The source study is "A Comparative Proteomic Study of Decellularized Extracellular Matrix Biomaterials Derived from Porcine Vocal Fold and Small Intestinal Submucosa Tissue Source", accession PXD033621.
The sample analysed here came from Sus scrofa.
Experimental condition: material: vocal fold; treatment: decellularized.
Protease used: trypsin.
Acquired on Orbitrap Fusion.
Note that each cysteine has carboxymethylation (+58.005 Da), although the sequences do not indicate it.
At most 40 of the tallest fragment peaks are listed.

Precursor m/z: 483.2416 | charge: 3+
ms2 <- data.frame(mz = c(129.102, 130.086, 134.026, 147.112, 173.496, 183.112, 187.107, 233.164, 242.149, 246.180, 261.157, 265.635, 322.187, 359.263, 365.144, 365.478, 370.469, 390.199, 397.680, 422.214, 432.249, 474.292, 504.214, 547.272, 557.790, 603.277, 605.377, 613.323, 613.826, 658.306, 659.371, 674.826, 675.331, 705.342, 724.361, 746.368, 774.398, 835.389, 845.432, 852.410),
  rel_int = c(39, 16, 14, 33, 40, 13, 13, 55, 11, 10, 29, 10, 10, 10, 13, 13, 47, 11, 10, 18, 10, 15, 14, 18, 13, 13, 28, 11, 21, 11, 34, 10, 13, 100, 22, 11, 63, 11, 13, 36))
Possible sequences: {"VKDVCAN(deam)GQDLVK": "99%"}
Modified residues: deamidation on N7 | Calculated mass: 1446.7024 Da | Precursor mass error: +0.4 ppm | Bonds covered: 8 of 12
Peak assignments:
  774.398 y7+
  129.102 y1-H2O+
  659.371 y6+
  147.112 y1+
  724.361 precursor++
  130.086 y1-NH3+
  474.292 y4+
  504.214 internal KDVC
  845.432 y8+
  603.277 b5+
  675.331 y12++ iso1
  674.826 y12++
  246.180 y2+
  359.263 y3+